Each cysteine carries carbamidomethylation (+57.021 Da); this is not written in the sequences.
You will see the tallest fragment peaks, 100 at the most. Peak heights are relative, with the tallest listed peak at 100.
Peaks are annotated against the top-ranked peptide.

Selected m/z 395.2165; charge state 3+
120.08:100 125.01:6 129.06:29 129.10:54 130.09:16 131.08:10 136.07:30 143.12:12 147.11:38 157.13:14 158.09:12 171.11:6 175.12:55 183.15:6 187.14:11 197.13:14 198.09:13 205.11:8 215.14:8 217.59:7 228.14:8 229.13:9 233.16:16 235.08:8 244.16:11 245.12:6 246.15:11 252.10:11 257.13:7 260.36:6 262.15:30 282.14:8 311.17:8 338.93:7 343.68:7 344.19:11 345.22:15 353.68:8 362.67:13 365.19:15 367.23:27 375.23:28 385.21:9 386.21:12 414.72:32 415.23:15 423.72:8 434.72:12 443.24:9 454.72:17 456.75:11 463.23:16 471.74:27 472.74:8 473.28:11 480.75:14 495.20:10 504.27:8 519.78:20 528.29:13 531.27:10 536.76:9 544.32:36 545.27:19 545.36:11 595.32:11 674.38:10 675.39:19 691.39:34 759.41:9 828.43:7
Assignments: y1 (175.12); y2 (246.15); y3 (345.22); y4 (473.28); y5 (544.32); y6 (691.39); y7++ (414.72); y8++ (471.74); y9++ (528.29); b2 (129.06); y1-NH3 (158.09); y2-NH3 (229.13); y8-NH3++ (463.23); LNH internal (365.19); immonium F (120.08)
Putative peptide: GALNHFAQVAR
Probability correct: 99%
Modifications: none; Chemical formula: C52H82N18O14; Calculated mass: 1182.6258 Da; Precursor error: +1.6 ppm; Intensity explained: 36%; Backbone bonds with an ion: 9 of 10; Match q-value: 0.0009; Protein: RING-type domain-containing protein (tam-1, G5ED20); Organism: Caenorhabditis elegans; Precursor neutral mass: 1182.628 Da; Residues the ladder does not order: G1-A2

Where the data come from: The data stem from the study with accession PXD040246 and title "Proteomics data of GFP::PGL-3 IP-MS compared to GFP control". Taxon: Caenorhabditis elegans. Sample details: material: embryos; treatment: heat stress (26 °C); extract: GFP-Trap immunoprecipitation. The protein sample was treated with trypsin for digestion. Precursors were fragmented using HCD; instrument: Orbitrap Exploris 480.